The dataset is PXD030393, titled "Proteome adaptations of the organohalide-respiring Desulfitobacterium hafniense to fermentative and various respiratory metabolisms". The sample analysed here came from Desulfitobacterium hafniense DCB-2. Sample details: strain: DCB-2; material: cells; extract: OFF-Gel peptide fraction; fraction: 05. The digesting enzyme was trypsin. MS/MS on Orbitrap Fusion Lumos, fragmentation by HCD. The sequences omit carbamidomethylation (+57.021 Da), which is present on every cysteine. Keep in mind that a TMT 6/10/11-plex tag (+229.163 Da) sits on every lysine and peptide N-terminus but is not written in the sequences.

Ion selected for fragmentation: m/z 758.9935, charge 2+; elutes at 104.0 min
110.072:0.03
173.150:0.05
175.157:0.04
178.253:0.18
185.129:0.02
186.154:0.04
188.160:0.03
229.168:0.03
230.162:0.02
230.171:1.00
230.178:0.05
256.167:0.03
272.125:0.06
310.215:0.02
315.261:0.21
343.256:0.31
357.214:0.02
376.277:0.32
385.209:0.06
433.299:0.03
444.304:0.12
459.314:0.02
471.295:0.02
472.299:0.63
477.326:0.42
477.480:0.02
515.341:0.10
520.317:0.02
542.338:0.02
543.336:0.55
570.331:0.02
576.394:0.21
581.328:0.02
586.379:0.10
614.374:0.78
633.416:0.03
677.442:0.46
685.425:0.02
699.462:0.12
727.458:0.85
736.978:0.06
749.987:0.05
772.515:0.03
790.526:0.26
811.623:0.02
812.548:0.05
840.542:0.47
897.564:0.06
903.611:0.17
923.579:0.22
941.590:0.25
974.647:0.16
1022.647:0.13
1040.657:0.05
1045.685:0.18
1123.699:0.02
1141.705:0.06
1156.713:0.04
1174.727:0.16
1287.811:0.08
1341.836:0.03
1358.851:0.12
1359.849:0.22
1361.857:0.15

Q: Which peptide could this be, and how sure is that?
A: LEAALITVTK
Probability correct: 0.99

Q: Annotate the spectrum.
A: 376.277 = y1 +K; 477.326 = y2 +T; 576.394 = y3 +V; 677.442 = y4 +T; 790.526 = y5 +I; 903.611 = y6 +L; 974.647 = y7 +A; 1045.685 = y8 +A; 1174.727 = y9 +E; 343.256 = b1 +L; 472.299 = b2 +E; 543.336 = b3 +A; 614.374 = b4 +A; 727.458 = b5 +L; 840.542 = b6 +I; 941.590 = b7 +T; 1040.657 = b8 +V; 1141.705 = b9 +T; 459.314 = y2-H2O; 772.515 = y5-H2O; 1156.713 = y9-H2O; 923.579 = b7-H2O; 1022.647 = b8-H2O; 1123.699 = b9-H2O; 315.261 = a1; 444.304 = a2; 515.341 = a3; 586.379 = a4; 699.462 = a5; 812.548 = a6; 749.987 = precursor-H2O++; 185.129 = AL internal; 256.167 = AAL internal; 272.125 = EAA internal; 385.209 = EAAL internal; 230.171 = intact tag

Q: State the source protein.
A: Xanthine dehydrogenase (Dhaf_3138, B8G0A0), residues 17 to 26.

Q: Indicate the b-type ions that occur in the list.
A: b1, b2, b3, b4, b5, b6, b7, b8 and b9.